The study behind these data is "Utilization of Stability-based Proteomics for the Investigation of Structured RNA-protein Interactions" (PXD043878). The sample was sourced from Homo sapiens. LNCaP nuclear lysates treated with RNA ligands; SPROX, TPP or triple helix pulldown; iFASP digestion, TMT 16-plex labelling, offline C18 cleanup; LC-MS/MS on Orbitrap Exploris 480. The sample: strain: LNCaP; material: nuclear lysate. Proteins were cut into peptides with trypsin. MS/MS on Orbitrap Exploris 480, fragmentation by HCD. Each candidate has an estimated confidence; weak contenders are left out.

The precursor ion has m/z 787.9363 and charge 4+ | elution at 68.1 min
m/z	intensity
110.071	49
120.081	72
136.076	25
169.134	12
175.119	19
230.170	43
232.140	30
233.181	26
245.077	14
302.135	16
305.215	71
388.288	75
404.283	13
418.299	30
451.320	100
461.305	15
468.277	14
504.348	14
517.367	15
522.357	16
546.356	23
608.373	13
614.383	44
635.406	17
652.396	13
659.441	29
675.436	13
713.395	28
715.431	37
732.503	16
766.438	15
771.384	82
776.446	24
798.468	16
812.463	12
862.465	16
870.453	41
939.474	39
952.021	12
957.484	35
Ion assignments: y1 = 451.320, y2 = 614.383, y3 = 715.431, y4 = 862.465, b1 = 468.277, b4 = 771.384, b5 = 870.453, b6 = 957.484, b12²⁺ = 952.021, y4-CH4SO = 798.468, b6-H2O = 939.474, int(DVS) = 302.135, int(DEVK(+304.21)) = 776.446, imm Y = 136.076, intact tag = 305.215
Putative peptide: (+304.21)-YSTDVSVDEVK(+304.21)ALASLM(+15.99)TYK(+304.21)
Estimated confidence: 90%
Alternative assignments: none found
Calculated mass: 3147.7195 Da
Matched intensity: 48%